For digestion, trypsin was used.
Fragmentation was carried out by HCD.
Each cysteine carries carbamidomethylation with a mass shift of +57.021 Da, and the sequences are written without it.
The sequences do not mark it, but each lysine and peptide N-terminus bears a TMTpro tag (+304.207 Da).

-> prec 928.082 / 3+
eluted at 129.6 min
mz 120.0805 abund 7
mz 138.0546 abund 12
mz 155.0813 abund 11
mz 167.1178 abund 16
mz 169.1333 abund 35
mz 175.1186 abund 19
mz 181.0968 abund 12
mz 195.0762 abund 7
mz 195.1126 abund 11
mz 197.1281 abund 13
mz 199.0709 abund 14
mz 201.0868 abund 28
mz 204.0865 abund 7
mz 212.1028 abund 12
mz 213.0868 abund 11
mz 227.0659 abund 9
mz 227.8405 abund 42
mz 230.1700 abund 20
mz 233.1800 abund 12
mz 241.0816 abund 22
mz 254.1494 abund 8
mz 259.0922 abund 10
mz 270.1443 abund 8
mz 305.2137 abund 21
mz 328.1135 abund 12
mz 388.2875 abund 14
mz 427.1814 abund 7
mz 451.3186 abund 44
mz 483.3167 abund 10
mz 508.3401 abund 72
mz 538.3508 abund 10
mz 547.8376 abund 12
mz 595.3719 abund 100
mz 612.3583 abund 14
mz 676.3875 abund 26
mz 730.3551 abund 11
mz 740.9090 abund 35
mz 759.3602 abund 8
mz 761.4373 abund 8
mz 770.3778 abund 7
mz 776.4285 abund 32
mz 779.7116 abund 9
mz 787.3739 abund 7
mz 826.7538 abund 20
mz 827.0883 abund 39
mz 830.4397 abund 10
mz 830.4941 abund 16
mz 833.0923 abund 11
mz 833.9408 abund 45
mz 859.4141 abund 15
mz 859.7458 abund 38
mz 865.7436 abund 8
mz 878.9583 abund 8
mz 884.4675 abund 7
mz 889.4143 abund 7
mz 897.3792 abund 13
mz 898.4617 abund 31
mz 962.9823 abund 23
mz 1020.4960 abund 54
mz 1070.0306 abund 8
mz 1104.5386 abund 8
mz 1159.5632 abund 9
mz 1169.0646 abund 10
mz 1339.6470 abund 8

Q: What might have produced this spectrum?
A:
- KVEEEQEADEEDVS[+79.9663]EEEA, probability 0.99

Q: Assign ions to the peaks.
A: 1020.4960 [b12++], 833.9408 [b9++], 740.9090 [b7++], 776.4285 [b8++], 898.4617 [b10++], 201.0868 [y2-H2O], 676.3875 [b6++], 962.9823 [b11++], 305.2137 [intact tag], 612.3583 [b5++], 547.8376 [b4++], 1169.0646 [b15-H3PO4++], 483.3167 [b3++], 1104.5386 [b14-H3PO4++], 1070.0306 [b13++]